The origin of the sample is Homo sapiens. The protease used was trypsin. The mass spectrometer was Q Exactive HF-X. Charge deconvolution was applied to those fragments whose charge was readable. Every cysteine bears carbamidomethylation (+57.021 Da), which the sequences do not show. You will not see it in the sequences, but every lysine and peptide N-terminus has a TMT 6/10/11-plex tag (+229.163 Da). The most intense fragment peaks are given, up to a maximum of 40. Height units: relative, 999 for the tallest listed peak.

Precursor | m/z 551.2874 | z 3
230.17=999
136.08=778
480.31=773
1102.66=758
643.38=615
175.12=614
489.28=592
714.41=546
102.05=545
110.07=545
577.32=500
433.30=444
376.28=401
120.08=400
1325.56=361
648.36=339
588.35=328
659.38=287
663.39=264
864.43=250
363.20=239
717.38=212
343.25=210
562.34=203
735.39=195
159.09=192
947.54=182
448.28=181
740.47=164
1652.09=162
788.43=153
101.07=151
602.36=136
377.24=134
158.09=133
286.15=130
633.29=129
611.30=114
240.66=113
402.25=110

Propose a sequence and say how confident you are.
FAEASEEAVSVQR (secure)

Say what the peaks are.
230.17 -> tag ion; 175.12 -> y(1); 489.28 -> y(4); 102.05 -> immonium E; 577.32 -> b(3); 120.08 -> immonium F; 648.36 -> b(4); 588.35 -> y(5); 659.38 -> y(6); 864.43 -> b(6); 717.38 -> b(5)-18; 735.39 -> b(5); 448.28 -> b(2); 788.43 -> y(7); 101.07 -> immonium Q; 377.24 -> b(1); 158.09 -> y(1)-17; 286.15 -> y(2)-17; 402.25 -> y(3)

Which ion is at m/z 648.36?
The ion observed at m/z 648.36 is b(4). It represents the first 4 residues (FAEA), charge 1+.